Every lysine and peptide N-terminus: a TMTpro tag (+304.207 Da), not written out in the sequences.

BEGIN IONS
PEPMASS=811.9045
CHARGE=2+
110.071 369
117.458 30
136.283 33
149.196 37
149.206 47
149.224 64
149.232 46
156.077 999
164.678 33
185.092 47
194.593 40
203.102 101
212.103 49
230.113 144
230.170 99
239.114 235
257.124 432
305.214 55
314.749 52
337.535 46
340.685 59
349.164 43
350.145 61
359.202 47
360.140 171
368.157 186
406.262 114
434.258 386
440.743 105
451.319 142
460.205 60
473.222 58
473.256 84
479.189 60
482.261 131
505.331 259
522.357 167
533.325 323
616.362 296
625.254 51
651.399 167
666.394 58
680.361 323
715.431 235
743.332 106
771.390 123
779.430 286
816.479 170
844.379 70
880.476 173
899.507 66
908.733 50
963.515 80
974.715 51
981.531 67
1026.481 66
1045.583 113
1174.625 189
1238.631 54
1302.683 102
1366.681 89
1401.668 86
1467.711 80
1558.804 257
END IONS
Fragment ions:
- 156.077: y1+
- 257.124: y2+
- 743.332: y6+
- 844.379: y7+
- 434.258: b1+
- 533.325: b2+
- 680.361: b3+
- 779.430: b4+
- 880.476: b5+
- 981.531: b6+
- 1238.631: b8+
- 1366.681: b9+
- 239.114: y2-H2O+
- 368.157: y3-NH3+
- 625.254: y5-NH3+
- 1026.481: y9-CH4SO+
- 616.362: b3-CH4SO+
- 715.431: b4-CH4SO+
- 816.479: b5-CH4SO+
- 963.515: b6-H2O+
- 1045.583: b7-CH4SO+
- 1174.625: b8-CH4SO+
- 1302.683: b9-CH4SO+
- 406.262: a1+
- 505.331: a2+
- 185.092: internal-TT-H2O
- 203.102: internal-TT
- 212.103: internal-TQ-H2O
- 230.113: internal-TQ
- 460.205: internal-TTQE
- 110.071: Imm-H
- 305.214: whole tag
Likeliest peptide: EVM[Oxidation]VTTQEQTH (confidence 99%)
Elemental formula: C61[13C]7H112N16[15N]2O25S; Calculated monoisotopic mass: 1621.7942 Da; Intensity explained: 71%; Bonds covered: 9 of 10; Specificity: one end was not made by the enzyme

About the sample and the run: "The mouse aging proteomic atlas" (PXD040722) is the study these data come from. Sampled organism(s): Mus musculus. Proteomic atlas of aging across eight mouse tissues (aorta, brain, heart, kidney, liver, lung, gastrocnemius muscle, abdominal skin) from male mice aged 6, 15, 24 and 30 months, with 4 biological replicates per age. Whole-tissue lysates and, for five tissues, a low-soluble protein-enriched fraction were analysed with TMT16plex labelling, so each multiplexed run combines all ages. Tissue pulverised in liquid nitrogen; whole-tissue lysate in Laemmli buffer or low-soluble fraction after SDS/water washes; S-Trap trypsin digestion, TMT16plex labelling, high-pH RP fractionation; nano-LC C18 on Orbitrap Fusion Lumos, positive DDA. The peptides come from proteins digested with trypsin. Measured on Orbitrap Fusion Lumos.